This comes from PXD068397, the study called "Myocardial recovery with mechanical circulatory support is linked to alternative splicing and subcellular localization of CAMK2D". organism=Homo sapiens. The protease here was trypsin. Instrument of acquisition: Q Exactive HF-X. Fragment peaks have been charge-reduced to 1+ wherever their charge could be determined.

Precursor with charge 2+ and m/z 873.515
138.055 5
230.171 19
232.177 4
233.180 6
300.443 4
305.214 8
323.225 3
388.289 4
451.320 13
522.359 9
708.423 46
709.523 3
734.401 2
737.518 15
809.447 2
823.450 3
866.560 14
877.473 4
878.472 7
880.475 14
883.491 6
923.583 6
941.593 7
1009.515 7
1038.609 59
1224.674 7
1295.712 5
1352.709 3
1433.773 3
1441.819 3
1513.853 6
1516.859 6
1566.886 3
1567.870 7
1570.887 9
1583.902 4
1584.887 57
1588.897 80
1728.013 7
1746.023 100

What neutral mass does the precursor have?
1745.015 Da, found by subtracting 1.00728 from the m/z and multiplying the difference by 2.

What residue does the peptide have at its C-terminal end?
K, lysine.

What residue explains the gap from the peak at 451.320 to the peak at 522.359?
Taking the difference yields 71.039, in agreement with alanine (A), residue mass 71.037.

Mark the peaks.
  451.320 y1 +K(tmtpro)
  522.359 y2 +A
  708.423 y4 +GE
  823.450 y5 +D
  880.475 y6 +G
  1009.515 y7 +E
  737.518 b1 +(tmtpro)-K(tmtpro)
  866.560 b2 +E
  923.583 b3 +G
  1038.609 b4 +D
  1224.674 b6 +GE
  1295.712 b7 +A
  709.523 a1
  1746.023 precursor
  305.214 whole tag

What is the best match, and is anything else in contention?
(tmtpro)-K(tmtpro)EGDGEAK(tmtpro), probability 99%

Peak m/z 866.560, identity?
Ion b2 is the peak at m/z 866.560: the first 2 residues (KE), charge 1+.